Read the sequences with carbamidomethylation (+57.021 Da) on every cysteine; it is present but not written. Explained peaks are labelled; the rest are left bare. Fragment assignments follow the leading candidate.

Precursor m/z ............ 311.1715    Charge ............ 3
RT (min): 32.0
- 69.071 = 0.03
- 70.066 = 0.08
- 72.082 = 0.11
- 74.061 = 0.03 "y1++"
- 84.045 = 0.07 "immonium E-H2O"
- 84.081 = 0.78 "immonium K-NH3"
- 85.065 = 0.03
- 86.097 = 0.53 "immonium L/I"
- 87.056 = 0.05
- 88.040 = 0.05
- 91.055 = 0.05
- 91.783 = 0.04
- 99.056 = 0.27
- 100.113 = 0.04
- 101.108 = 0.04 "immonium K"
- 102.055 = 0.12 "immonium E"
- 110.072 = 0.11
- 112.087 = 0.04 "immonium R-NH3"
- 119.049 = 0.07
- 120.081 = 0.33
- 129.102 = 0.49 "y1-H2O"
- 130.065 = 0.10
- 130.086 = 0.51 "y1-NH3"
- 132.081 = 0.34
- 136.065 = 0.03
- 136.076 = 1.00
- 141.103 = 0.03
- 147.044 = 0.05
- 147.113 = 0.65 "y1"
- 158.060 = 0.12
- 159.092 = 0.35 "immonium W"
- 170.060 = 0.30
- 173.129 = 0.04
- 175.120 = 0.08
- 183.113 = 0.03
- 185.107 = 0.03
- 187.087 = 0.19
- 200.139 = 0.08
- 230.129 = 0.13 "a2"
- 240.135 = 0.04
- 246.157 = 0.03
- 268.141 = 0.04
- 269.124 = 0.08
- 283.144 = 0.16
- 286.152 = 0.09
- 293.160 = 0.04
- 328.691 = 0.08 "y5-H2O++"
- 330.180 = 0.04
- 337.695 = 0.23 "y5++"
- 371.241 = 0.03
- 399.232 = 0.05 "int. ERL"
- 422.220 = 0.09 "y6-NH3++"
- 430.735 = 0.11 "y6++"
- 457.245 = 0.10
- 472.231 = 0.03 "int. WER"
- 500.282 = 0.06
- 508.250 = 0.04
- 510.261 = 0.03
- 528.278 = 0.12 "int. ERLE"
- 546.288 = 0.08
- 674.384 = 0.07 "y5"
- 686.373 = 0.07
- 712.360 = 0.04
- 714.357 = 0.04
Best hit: AWERLEK
Conf.: fairly high, 95%
Calculated mass: 930.4923 Da
Explained intensity: 49%
Cleavages seen: 3 of 6
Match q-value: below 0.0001
Measured neutral mass: 930.493 Da
Order taken from the database: E3-E6

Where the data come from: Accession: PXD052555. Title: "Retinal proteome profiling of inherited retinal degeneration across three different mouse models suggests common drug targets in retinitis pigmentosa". Sample organism: Mus musculus. Sample details: material: retina; genotype: wild type; health: healthy; time: postnatal day 38; setting: dark rearing to postnatal day 28, then cyclic light rearing for 9 days; sex: male. The peptides result from digestion with trypsin. Fragment spectra were generated by HCD and measured on Q Exactive.